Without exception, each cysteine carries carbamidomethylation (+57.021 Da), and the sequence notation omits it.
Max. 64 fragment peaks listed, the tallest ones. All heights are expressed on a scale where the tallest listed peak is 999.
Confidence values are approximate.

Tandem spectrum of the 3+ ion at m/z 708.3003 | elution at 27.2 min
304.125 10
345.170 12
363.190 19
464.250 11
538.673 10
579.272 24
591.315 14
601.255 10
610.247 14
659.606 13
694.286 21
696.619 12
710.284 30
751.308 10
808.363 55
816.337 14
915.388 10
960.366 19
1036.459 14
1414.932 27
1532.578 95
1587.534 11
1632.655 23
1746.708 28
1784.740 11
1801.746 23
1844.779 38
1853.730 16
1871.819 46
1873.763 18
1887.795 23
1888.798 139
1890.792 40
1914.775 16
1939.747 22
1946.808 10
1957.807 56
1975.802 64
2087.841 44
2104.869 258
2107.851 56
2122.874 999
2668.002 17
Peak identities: 304.125 b3-H2O; 345.170 y6-H2O++; 579.272 y5; 591.315 b6; 601.255 y16+++; 816.337 y14++; 1036.459 y9; 1532.578 y13; 1784.740 y16-NH3; 1801.746 y16; 1888.798 y17; 1957.807 y18-H2O; 1975.802 y18; 2122.874 precursor
Peptide call: FSSGLVDSLQNNTQTDSTR with an iron(III) ion in place of three protons (+52.911 Da) (unlocalised) [toss-up]
Precursor neutral mass: 2121.879 Da

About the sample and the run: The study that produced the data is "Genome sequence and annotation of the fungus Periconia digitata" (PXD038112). Organism: Periconia digitata. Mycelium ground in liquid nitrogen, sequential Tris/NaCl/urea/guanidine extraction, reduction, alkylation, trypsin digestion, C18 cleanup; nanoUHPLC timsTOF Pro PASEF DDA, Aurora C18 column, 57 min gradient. The sample: strain: Y3 (CNCM I-4278); material: mycelium. The protein sample was treated with trypsin for digestion. The instrument in this experiment was timsTOF Pro.